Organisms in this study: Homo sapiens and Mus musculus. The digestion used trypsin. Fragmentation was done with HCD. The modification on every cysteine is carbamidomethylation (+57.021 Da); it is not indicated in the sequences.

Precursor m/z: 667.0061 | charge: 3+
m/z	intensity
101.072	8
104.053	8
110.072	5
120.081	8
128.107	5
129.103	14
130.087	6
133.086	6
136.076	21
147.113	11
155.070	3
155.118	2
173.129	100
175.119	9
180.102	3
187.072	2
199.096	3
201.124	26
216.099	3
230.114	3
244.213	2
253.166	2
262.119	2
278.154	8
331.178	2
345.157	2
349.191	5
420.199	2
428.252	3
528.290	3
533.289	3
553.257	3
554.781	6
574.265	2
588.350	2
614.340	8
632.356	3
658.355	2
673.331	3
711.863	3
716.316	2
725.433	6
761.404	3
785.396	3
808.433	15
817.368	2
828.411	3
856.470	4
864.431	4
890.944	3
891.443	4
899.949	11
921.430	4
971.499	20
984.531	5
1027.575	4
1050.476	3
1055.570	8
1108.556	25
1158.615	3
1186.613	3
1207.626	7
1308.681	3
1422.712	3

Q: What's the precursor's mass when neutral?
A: The expression (m/z − 1.00728) × 3 evaluates to 1997.996 Da.

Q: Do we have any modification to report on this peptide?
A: Negative.

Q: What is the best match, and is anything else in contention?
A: TVAGTFNTVHYGYNTVVR - near certain

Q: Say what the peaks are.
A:
175.119  y1+
588.350  y5+
808.433  y7+
971.499  y8+
1108.556  y9+
554.781  y9++
1207.626  y10+
1308.681  y11+
1422.712  y12+
711.863  y12++
785.396  y13++
864.431  y15++
899.949  y16++
201.124  b2+
890.944  y16-H2O++
673.331  b7-H2O+
173.129  a2+
216.099  NT internal
230.114  AGT internal
262.119  FN internal
110.072  H immonium
120.081  F immonium
136.076  Y immonium
891.443  y16-H2O++ iso1

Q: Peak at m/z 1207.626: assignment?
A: m/z 1207.626 is due to y10+, that is, the last 10 residues (VHYGYNTVVR), charge 1+.

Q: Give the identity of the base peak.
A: The signal at m/z 173.129 corresponds to a2+, namely the first 2 residues (TV), charge 1+, minus CO.

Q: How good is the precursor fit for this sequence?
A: Using the theoretical m/z of 667.0059, one obtains an error of +0.3 ppm.